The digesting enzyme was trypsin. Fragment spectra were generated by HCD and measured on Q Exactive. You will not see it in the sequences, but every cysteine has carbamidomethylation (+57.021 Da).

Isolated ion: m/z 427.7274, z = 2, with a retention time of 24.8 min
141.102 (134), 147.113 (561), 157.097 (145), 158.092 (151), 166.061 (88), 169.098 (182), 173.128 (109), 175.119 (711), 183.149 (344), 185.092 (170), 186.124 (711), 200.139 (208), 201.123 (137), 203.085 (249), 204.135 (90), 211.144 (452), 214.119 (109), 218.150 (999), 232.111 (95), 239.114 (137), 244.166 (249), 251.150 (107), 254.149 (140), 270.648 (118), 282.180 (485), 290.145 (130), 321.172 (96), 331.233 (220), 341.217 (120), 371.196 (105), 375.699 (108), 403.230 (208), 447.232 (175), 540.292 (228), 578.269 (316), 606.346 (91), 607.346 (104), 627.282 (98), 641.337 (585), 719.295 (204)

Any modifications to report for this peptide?
No, none to report.

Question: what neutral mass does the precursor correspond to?
Subtract 1.00728 from the m/z and multiply the result by 2: 853.440 Da.

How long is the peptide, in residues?
The peptide is 7 residues long.

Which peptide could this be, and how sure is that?
NVTHIDR, 0.98

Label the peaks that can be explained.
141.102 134 unassigned
147.113 561 unassigned
157.097 145 unassigned
158.092 151 y1-NH3+
166.061 88 unassigned
169.098 182 unassigned
173.128 109 unassigned
175.119 711 y1+
183.149 344 unassigned
185.092 170 unassigned
186.124 711 a2+
200.139 208 unassigned
201.123 137 unassigned
203.085 249 unassigned
204.135 90 unassigned
211.144 452 unassigned
214.119 109 b2+
218.150 999 unassigned
232.111 95 unassigned
239.114 137 unassigned
244.166 249 unassigned
251.150 107 unassigned
254.149 140 unassigned
270.648 118 y4++
282.180 485 unassigned
290.145 130 y2+
321.172 96 y5++
331.233 220 unassigned
341.217 120 unassigned
371.196 105 unassigned
375.699 108 unassigned
403.230 208 y3+
447.232 175 unassigned
540.292 228 y4+
578.269 316 unassigned
606.346 91 unassigned
607.346 104 unassigned
627.282 98 unassigned
641.337 585 y5+
719.295 204 unassigned

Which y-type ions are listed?
y1, y2, y3, y4 and y5.

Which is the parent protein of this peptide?
2-methoxy-6-polyprenyl-1,4-benzoquinol methylase, mitochondrial (Coq5, Q4G064), residues 221 to 227.

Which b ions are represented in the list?
b2.